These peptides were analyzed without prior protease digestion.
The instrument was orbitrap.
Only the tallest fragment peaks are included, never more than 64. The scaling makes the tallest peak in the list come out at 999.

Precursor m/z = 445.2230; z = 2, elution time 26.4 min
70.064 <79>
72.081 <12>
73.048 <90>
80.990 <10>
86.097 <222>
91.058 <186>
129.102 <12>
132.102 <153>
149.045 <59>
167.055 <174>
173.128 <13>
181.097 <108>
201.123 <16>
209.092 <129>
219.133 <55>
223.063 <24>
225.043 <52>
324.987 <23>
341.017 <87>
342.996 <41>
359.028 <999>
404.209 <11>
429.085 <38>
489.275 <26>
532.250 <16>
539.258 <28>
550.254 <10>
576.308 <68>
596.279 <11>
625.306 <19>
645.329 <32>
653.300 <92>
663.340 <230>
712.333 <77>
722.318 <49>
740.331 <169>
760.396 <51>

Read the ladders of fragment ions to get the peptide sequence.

Precursor m/z 445.2230, charge 2+, neutral mass 888.431 Da.

y series, read from the C-terminus, starting from water plus a proton (19.018):
y1 132.102: +113.084 = L/I
y2 219.133: +87.031 = S
y? 489.275: +270.142 = a gap that could be N + R
y? 576.308: +87.033 = S
y? 663.340: +87.032 = S
y? 760.396: +97.056 = P
Remainder from the last y ion to MH+: 129.04 = E

So far the sequence reads EPSS{270.142}SL, with masses in place of the unread parts. Read L as L or I.

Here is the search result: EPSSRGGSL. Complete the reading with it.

Gap 270.142 -> RGG (270.144)
Calculated mass 888.430 Da; observed 888.431 Da.

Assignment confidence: 0.99
Fragment assignments:
m/z 70.06: imm(P)
m/z 86.10: imm(L/I)
m/z 132.10: y(1)
m/z 201.12: y(2)-H2O
m/z 209.09: b(2)-H2O
m/z 219.13: y(2)
m/z 489.28: y(5)
m/z 539.26: b(5)-H2O
m/z 576.31: y(6)
m/z 596.28: b(6)-H2O
m/z 645.33: y(7)-H2O
m/z 653.30: b(7)-H2O
m/z 663.34: y(7)
m/z 740.33: b(8)-H2O
m/z 760.40: y(8)